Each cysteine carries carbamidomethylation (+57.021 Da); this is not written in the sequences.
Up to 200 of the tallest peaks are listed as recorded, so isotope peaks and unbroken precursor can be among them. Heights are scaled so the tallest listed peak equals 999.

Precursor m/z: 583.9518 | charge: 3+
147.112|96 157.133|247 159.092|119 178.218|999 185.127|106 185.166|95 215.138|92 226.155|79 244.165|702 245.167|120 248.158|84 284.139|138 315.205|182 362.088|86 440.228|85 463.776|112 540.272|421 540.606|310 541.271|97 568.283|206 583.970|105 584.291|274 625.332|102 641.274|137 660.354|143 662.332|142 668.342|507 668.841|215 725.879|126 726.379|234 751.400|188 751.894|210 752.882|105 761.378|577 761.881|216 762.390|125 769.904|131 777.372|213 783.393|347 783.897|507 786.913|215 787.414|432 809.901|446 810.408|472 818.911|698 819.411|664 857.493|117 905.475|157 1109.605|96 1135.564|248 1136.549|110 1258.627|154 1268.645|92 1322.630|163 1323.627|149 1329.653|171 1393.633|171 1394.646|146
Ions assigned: 159.092 -> immonium W, 540.272 -> y12³⁺, 540.606 -> y12³⁺ iso1, 568.283 -> y8²⁺, 662.332 -> y4, 668.342 -> y10²⁺, 668.841 -> y10²⁺ iso1, 752.882 -> y11-NH3²⁺, 761.378 -> y11²⁺, 761.881 -> y11²⁺ iso1, 777.372 -> y5, 809.901 -> y12²⁺, 810.408 -> y12²⁺ iso1, 905.475 -> y6, 1135.564 -> y8
Candidate: MPWSITEKDMK[+114.0429]NR [almost certain]
Monoisotopic mass: 1748.8338 Da; Error: -0.1 ppm; Matched intensity: 32%; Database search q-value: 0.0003; From protein: Exosome complex exonuclease RRP44 (DIS3, Q9Y2L1); Residues: 455-467; Observed mass: 1748.834 Da; Stretches of unproven order: S4-I5, T6-E7, M10-R13

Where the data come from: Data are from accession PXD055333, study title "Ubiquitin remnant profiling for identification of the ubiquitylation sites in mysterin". The sample was prepared from Homo sapiens. Proteins were digested with trypsin. How were the spectra acquired? On Orbitrap Fusion Lumos, using HCD.